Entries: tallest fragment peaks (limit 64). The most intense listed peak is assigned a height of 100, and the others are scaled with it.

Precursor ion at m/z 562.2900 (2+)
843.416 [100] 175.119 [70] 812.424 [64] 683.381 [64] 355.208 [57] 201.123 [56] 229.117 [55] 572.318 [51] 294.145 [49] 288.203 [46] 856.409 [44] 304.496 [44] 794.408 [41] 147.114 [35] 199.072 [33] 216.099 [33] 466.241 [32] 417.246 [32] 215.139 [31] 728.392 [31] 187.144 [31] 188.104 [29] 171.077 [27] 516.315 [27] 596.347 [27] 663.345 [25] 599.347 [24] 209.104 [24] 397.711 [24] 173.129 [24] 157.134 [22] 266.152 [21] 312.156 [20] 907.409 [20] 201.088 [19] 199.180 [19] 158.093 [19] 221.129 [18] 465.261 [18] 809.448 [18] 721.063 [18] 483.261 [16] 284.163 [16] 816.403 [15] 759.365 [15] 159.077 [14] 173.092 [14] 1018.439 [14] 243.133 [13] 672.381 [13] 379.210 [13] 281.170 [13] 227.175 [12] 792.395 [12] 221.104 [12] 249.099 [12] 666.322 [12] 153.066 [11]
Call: [Gln->pyro-Glu]-QTVESIQHAK [99%]
Formula: C48H78N14O17
Monoisotopic mass: 1122.5669 Da
Mass error: -1.3 ppm
Explained intensity: 31%
Bonds covered: 6 of 9
Source protein: Translation initiation factor IF-2, mitochondrial (MTIF2, P46199)
Protein positions: 268-277
Precursor neutral mass: 1122.565 Da
Order taken from the database: Q1-V3, H8-A9
Peak assignments:
ion	m/z
y1	147.114
y2-NH3	201.123
a3	284.163
b3-H2O	294.145
b3	312.156
y3	355.208
int(IQH)	379.210
y7-H2O(2+)	397.711
y4-NH3	466.241
y4	483.261
y5	596.347
y6	683.381
y7-H2O	794.408
y7	812.424

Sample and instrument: Origin (species): Homo sapiens. Conditions of this sample: material: cells; extract: streptavidin pull-down of biotinylated proteins. Protease used: trypsin. The mass spectrometer used for acquisition was Q Exactive HF. Multiply charged fragments may be listed at their singly charged m/z, since the data were charge-deconvoluted.